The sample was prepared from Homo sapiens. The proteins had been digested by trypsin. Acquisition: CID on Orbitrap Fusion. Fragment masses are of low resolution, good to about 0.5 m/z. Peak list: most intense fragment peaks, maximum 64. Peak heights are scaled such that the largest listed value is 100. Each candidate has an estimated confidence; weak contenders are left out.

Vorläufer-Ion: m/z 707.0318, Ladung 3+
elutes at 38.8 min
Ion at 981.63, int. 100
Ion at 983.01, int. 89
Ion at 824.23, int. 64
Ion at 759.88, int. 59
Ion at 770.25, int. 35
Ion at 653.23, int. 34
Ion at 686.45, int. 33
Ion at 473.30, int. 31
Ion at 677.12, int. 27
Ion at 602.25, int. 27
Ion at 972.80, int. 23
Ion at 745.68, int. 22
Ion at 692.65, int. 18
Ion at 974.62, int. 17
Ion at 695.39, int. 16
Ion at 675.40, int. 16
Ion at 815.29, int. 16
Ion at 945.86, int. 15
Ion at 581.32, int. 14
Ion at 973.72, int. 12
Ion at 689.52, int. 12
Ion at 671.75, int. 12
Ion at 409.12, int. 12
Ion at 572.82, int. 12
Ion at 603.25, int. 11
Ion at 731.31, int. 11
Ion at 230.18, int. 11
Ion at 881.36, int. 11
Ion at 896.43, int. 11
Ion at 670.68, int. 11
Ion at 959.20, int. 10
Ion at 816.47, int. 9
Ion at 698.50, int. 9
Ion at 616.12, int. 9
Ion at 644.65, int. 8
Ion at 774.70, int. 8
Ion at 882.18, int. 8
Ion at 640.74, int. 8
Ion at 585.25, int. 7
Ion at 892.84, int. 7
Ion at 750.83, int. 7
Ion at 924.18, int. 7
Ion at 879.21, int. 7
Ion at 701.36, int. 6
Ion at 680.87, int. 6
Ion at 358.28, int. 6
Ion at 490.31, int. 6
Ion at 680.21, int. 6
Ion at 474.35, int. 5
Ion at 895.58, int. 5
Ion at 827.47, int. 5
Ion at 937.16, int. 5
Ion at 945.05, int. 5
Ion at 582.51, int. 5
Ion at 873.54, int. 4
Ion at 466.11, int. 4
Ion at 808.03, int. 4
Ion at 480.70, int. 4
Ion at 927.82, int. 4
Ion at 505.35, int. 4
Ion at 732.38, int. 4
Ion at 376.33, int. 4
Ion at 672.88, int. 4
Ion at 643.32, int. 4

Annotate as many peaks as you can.
y4+ (505.35); y5+ (602.25); y8++ (572.82); y9++ (653.23); y11++ (774.70); y12++ (824.23); y13++ (881.36); b1+ (358.28); b2+ (473.30); b4+ (686.45); b9++ (759.88); b10++ (808.03); y5-NH3+ (585.25); b5+ or y12-H2O++ (815.29); b2+ 13C (474.35); y5+ 13C (603.25)

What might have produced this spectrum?
[+229.1629]-QDVNEC[+57.0215]GQK[+229.1629]PGLC[+57.0215]R [0.99]

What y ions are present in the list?
y4, y5, y8, y9, y11, y12 and y13.

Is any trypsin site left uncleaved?
No missed cleavages.